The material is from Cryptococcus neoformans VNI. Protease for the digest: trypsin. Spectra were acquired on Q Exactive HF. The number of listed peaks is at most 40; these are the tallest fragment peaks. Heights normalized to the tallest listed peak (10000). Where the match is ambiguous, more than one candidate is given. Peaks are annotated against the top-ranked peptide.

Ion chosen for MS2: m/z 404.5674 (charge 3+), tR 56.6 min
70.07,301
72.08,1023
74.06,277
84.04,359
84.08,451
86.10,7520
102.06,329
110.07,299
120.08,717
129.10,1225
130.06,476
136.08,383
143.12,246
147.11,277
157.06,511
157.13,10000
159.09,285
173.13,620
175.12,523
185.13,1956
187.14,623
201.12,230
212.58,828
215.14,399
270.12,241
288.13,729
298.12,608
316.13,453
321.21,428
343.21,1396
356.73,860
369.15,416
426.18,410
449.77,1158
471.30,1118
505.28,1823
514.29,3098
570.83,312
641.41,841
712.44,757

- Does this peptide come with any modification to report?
  Nope.

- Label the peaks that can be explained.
  175.12 y_1; 343.21 y_3; 471.30 y_4; 641.41 y_6; 321.21 y_6^2+; 712.44 y_7; 356.73 y_7^2+; 449.77 y_8^2+; 514.29 y_9^2+; 570.83 y_10^2+; 185.13 b_2; 505.28 y_9-18^2+; 157.13 a_2; 288.13 int EW-28; 298.12 int EW-18; 316.13 int EW; 70.07 Imm-P; 84.04 Imm-E-18; 84.08 Imm-K-17; 86.10 Imm-L/I; 102.06 Imm-E; 159.09 Imm-W

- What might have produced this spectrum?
  AIEWAGIKPAR
ID confidence: 0.99

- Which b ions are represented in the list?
  b2.

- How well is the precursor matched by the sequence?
  Taking 404.5680 as the calculated m/z, the error equals -1.5 ppm.